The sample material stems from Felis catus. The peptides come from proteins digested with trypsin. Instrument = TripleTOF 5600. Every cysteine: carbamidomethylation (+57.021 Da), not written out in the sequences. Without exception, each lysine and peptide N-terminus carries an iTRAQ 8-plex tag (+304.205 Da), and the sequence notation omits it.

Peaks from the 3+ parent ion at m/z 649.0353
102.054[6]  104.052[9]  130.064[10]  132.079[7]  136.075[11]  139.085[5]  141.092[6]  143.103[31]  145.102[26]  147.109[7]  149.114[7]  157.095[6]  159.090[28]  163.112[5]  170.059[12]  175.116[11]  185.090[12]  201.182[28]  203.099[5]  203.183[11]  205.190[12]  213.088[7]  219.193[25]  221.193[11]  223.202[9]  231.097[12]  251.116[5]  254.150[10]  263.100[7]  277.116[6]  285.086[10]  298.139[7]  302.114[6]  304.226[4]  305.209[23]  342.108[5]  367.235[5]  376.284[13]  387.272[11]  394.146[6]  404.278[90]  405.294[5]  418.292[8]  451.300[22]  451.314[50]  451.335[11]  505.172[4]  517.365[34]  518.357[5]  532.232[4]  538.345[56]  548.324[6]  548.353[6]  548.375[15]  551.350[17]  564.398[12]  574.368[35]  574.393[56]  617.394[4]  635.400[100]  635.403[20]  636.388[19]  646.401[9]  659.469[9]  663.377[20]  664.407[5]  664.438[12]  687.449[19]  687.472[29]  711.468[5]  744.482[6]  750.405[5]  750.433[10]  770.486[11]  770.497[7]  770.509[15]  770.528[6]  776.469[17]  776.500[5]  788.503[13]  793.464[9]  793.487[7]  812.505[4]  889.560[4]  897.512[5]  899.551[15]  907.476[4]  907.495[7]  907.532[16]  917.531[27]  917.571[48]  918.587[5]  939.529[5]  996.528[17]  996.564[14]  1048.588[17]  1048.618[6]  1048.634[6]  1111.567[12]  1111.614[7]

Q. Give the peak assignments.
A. 404.278 (b1) | 574.393 (b3) | 538.345 (y2) | 451.314 (y1) | 917.571 (b6) | 517.365 (b2) | 687.472 (b4) | 635.403 (y3) | 1048.588 (b7) | 770.509 (b5-H2O) | 899.551 (b6-H2O) | 376.284 (a1) | 788.503 (b5) | 750.433 (y4) | 104.052 (M immonium) | 102.054 (E immonium) | 394.146 (internal MFD) | 897.512 (y5) | 617.394 (y3-H2O) | 889.560 (a6)

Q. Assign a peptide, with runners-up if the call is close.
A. VLGITEMFDPSK, very strong

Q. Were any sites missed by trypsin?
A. None were missed.

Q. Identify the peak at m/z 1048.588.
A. It is b7 at m/z 1048.588: the first 7 residues (VLGITEM), charge 1+.

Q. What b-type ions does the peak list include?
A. b1, b2, b3, b4, b5, b6 and b7.